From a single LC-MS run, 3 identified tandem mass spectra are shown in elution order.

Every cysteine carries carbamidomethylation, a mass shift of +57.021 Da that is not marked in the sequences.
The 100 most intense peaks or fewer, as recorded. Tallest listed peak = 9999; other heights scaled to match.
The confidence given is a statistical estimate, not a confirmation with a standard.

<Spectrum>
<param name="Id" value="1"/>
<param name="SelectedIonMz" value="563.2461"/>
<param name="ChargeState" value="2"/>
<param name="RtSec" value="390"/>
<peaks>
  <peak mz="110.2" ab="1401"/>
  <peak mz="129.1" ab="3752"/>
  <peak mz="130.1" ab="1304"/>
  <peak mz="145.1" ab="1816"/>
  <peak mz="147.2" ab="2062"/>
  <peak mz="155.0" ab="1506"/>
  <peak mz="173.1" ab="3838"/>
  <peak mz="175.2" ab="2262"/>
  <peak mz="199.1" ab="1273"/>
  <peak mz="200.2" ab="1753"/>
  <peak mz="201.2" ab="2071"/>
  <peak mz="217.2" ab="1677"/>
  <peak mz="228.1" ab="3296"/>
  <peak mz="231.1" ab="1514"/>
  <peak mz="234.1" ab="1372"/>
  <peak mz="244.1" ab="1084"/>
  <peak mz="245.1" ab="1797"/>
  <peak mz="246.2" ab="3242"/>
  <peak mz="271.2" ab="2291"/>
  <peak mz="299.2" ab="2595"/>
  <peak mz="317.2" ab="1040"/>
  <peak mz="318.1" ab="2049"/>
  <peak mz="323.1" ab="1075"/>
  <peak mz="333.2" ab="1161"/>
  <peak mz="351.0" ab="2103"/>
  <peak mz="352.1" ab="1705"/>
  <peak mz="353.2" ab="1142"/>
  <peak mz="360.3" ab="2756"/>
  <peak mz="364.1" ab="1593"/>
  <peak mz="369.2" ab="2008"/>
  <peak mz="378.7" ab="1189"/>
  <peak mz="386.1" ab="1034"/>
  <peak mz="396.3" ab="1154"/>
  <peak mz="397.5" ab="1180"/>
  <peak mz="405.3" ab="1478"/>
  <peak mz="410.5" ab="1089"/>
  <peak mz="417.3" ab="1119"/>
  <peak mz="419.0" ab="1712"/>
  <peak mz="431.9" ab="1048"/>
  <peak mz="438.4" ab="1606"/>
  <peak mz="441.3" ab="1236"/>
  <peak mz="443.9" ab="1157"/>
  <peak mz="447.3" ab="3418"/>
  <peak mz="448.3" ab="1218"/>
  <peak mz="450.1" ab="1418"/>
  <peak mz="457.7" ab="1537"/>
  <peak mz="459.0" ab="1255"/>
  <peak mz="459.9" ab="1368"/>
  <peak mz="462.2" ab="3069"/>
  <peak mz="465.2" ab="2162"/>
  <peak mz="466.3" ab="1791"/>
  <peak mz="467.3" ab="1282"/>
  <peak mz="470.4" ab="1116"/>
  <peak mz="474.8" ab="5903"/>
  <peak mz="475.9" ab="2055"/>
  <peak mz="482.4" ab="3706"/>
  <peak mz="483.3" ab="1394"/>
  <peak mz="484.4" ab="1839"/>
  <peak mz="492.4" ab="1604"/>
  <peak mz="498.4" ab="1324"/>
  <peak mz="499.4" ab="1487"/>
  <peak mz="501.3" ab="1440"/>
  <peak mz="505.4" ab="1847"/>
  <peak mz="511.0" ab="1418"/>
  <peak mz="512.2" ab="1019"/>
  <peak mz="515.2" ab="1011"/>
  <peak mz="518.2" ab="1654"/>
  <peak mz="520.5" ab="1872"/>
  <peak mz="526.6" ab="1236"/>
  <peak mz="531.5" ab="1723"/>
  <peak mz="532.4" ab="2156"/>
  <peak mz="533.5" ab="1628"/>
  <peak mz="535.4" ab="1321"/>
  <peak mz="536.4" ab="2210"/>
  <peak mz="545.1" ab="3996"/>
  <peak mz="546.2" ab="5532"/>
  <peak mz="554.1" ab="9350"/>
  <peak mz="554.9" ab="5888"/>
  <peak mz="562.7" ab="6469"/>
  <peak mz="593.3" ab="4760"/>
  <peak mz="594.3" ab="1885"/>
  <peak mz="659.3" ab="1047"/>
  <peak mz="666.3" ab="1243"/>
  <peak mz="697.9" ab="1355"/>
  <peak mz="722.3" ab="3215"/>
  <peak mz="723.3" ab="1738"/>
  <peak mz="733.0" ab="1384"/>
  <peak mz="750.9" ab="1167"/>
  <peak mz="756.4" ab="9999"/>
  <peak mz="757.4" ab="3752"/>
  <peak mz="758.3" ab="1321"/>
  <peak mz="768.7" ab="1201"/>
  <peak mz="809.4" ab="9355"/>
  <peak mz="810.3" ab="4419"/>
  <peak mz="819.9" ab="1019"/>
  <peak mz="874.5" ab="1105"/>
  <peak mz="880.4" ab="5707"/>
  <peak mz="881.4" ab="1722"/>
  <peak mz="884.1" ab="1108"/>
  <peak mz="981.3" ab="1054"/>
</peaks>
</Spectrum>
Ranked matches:
  SGTASEMGTER (99%)
Explained peaks:
mz,ion
175.2,y1 +R
462.2,y4 +GTE
593.3,y5 +M
722.3,y6 +E
809.4,y7 +S
880.4,y8 +A
145.1,b2 +SG
246.2,b3 +T
317.2,b4 +A
228.1,b3-H2O
299.2,b4-H2O
386.1,b5-H2O
515.2,b6-H2O
405.3,y3 or y7^2
554.1,prec-H2O^2
594.3,y5 13C
723.3,y6 13C
810.3,y7 13C
881.4,y8 13C

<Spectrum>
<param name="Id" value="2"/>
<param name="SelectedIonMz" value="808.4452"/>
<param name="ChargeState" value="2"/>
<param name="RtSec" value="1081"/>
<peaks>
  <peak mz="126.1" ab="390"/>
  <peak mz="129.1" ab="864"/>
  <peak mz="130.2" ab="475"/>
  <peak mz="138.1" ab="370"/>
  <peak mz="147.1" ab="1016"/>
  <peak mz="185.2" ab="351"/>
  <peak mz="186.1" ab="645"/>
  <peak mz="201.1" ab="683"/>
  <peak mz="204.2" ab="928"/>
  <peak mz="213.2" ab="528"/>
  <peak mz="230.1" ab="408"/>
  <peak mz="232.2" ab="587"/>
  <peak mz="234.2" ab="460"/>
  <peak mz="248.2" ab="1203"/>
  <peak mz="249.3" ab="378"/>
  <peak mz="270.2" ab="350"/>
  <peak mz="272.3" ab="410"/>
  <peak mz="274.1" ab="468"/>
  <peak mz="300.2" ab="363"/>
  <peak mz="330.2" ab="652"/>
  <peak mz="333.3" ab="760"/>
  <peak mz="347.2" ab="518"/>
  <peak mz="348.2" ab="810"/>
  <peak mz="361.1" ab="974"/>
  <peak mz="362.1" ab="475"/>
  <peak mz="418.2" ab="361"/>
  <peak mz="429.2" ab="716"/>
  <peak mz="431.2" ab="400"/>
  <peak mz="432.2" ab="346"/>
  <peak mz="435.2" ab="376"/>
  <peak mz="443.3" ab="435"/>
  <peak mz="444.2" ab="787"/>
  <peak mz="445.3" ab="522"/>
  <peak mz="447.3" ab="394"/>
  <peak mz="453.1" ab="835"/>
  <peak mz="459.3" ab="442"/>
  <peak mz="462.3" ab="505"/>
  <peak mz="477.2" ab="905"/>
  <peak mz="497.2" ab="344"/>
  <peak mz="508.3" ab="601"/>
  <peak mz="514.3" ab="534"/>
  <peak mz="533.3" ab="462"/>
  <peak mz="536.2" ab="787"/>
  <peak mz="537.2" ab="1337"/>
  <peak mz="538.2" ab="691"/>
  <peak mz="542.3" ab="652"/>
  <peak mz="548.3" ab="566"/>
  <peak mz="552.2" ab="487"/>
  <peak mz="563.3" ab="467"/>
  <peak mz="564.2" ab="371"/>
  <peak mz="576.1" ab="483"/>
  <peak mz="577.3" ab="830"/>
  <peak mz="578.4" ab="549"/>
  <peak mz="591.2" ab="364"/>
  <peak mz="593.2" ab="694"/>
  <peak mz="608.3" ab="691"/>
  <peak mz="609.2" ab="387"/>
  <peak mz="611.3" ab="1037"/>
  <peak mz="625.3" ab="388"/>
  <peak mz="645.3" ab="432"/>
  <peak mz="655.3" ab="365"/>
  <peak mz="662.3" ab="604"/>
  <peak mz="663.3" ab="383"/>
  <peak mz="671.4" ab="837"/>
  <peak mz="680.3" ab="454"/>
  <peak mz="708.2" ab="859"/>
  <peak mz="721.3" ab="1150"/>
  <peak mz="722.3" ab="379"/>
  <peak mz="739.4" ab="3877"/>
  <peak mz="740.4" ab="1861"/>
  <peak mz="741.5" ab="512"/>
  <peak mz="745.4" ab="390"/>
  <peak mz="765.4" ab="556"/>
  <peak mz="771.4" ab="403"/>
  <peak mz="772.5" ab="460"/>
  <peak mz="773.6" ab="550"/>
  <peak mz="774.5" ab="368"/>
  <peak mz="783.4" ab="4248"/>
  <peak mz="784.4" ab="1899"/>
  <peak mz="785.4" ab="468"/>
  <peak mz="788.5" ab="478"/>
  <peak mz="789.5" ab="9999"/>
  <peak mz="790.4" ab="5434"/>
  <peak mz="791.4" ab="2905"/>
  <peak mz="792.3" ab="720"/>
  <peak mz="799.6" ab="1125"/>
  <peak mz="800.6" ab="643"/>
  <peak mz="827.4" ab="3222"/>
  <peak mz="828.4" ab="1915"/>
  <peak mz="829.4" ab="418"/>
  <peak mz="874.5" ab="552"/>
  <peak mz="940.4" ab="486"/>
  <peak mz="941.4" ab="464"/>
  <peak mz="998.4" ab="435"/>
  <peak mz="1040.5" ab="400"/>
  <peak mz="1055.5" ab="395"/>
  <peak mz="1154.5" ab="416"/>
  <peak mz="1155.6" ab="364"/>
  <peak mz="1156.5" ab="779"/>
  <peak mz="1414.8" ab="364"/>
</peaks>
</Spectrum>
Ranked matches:
  RLGADWKLLTDAEK (85%)
Explained peaks:
mz,ion
147.1,y1 +K
347.2,y3 +AE
462.3,y4 +D
563.3,y5 +T
789.5,y7 +LL
270.2,b2 +RL
827.4,b7
940.4,b8 +L
330.2,y3-NH3
444.2,y4-H2O
771.4,y7-H2O
721.3,y13-H2O^2
671.4,a6
129.1,a1 or y1-H2O
799.6,prec-H2O^2
790.4,y7 13C
828.4,b7 13C

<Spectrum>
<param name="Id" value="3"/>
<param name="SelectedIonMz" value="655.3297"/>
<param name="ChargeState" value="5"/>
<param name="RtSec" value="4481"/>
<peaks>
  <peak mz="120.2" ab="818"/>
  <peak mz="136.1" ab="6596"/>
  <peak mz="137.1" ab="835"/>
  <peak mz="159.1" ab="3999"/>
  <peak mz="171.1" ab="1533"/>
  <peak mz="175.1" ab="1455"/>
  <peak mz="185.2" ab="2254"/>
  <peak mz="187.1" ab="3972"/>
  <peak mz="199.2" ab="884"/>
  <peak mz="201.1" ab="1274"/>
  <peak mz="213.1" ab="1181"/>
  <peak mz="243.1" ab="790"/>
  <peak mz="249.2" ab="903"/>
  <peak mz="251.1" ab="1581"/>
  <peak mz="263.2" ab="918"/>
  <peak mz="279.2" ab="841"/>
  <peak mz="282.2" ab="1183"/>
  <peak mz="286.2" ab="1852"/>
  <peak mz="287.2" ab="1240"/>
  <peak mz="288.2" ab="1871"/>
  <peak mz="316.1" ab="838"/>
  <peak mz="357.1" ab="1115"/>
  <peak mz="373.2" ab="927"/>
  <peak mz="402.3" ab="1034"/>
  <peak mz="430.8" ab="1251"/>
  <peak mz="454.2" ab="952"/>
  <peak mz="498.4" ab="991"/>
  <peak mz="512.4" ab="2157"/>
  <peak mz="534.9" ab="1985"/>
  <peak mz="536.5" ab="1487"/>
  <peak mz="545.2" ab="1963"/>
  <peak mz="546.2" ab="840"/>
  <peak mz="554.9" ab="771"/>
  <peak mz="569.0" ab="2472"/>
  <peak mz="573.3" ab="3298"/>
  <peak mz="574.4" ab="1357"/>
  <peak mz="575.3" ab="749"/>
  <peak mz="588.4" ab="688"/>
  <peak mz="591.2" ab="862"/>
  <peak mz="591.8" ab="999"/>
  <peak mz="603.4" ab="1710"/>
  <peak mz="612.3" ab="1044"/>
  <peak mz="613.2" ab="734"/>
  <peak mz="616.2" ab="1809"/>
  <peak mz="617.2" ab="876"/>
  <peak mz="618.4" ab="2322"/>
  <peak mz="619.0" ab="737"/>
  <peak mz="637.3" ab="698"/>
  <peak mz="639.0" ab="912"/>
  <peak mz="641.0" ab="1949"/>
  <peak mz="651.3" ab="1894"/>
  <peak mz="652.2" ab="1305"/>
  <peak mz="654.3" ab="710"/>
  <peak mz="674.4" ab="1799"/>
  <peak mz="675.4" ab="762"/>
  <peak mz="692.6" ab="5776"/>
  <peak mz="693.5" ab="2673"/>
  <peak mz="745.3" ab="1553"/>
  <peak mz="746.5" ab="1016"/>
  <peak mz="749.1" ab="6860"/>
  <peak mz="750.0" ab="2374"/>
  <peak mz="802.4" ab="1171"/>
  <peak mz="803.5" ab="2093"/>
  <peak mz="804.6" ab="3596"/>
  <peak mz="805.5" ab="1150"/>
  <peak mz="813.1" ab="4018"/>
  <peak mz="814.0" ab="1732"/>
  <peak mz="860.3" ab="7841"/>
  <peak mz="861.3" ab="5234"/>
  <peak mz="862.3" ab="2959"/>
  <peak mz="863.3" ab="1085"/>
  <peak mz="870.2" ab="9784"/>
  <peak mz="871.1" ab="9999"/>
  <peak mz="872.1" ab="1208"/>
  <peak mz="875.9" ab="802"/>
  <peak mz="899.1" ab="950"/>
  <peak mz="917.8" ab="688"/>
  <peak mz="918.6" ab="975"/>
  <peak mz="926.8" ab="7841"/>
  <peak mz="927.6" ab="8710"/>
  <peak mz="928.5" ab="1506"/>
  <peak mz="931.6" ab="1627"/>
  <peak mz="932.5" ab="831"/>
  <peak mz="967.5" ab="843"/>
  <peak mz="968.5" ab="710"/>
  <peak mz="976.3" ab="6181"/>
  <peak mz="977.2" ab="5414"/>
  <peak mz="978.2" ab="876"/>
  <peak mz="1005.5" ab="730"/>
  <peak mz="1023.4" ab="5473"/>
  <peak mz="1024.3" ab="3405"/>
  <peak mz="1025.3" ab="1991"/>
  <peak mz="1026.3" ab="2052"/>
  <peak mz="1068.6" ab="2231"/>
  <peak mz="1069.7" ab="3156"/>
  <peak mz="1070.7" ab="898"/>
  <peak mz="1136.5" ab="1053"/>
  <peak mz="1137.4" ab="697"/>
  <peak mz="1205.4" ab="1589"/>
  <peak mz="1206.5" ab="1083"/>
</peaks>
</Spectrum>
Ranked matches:
  AITSAQGEHQINQIALSPSGTM[Oxidation]LYAASGNAVR (90%)
Explained peaks:
mz,ion
175.1,y1 +R
603.4,y6
674.4,y7 +A
745.3,y8 +A
185.2,b2 +AI
286.2,b3 +T
373.2,b4 +S
1023.4,b10
512.4,b10^2
1136.5,b11 +I
569.0,b11^2
612.3,b7-NH3
1005.5,b10-H2O
136.1,Imm-Y
675.4,y7 13C
1024.3,b10 13C
1137.4,b11 13C

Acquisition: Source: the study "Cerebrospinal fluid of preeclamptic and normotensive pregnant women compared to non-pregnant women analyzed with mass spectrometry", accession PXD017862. Biological source: Homo sapiens. Conditions of this sample: material: cerebrospinal fluid. The peptides result from digestion with trypsin. Mass spectrometer used: Orbitrap Fusion Lumos. Fragment m/z values are accurate only to about 0.5.